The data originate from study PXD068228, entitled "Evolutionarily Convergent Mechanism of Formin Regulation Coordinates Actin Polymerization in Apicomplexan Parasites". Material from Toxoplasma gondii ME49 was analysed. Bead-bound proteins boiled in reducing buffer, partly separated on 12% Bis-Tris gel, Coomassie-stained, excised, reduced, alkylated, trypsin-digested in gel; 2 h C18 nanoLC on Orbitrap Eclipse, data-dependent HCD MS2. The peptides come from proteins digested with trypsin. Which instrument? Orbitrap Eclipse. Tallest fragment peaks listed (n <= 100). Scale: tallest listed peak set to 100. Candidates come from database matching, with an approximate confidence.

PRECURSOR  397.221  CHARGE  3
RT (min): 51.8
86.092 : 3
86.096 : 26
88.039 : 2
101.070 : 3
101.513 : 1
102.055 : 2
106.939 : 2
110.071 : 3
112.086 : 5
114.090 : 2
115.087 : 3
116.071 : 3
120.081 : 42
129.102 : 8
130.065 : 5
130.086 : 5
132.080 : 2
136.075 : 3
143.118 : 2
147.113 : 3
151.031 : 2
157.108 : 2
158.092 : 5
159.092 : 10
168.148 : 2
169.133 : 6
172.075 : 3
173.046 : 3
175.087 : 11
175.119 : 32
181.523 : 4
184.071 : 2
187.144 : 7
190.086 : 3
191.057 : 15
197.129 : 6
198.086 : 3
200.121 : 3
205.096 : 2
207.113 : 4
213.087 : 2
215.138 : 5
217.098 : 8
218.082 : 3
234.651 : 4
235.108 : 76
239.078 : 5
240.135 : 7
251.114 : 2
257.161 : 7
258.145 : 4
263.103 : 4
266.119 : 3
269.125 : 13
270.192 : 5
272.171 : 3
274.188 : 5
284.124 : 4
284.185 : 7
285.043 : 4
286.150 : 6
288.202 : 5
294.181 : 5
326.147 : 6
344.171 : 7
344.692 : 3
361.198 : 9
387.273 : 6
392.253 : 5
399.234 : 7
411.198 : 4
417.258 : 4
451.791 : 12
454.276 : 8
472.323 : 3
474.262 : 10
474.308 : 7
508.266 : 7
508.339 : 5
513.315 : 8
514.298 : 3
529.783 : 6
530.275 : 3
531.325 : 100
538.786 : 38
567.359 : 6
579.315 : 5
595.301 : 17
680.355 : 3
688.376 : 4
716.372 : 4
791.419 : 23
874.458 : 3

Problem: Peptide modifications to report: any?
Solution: The answer is no.

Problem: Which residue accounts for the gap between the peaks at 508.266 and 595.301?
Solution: The spacing comes out at 87.035. That corresponds to serine (S), residue mass 87.032.

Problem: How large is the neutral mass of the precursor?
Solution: 1188.641 Da = 3 × (m/z − 1.00728).

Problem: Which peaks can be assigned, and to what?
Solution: {"175.119": "y1 +R", "361.198": "y2 +W", "508.266": "y3 +F", "595.301": "y4 +S", "791.419": "y6 +PV", "474.262": "y7^2 +R", "538.786": "y8^2 +E", "399.234": "b3 +LER", "200.121": "b3^2", "157.108": "y1-18", "158.092": "y1-17", "344.171": "y2-17", "529.783": "y8-18^2", "530.275": "y8-17^2", "240.135": "b4-17^2", "215.138": "a2", "86.096": "immonium L/I", "102.055": "immonium E", "112.086": "immonium R-17", "120.081": "immonium F", "159.092": "immonium W"}

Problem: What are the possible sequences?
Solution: LERPVSFWR [near certain, 99%]